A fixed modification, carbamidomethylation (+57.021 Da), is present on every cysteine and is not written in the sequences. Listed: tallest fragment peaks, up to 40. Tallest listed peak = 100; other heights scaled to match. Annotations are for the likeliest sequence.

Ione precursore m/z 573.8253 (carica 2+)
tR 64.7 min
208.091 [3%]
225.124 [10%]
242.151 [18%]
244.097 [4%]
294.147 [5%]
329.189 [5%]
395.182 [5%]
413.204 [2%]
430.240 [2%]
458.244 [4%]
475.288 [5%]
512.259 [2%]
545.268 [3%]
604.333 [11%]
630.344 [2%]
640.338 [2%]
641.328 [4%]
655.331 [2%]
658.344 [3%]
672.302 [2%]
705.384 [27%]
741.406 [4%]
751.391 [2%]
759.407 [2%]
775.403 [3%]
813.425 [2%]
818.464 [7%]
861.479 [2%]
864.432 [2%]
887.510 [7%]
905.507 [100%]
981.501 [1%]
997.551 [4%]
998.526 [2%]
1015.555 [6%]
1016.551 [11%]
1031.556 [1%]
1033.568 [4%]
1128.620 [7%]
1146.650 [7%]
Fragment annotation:
475.29 y4
604.33 y5
705.38 y6
818.46 y7
905.51 y8
1033.57 y9
242.15 b2
1015.56 y9-H2O
225.12 b2-NH3
655.33 b6-NH3
Proposed peptide: LQSITENLTK
Probability correct: 99%
Competing matches: none
Theoretical neutral mass: 1145.6292 Da
Intensity explained: 64%
Bonds covered: 6 of 9
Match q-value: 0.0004
Precursor neutral mass: 1145.636 Da

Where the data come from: The sample was taken from Xenopus laevis. Recorded for this sample: material: chromatin immunoprecipitate from sperm nuclei replicated in egg extract; extract: formaldehyde cross-linked chromatin immunoprecipitation, in-gel tryptic digest. Cleavage enzyme: trypsin. Data acquired on TripleTOF 4600.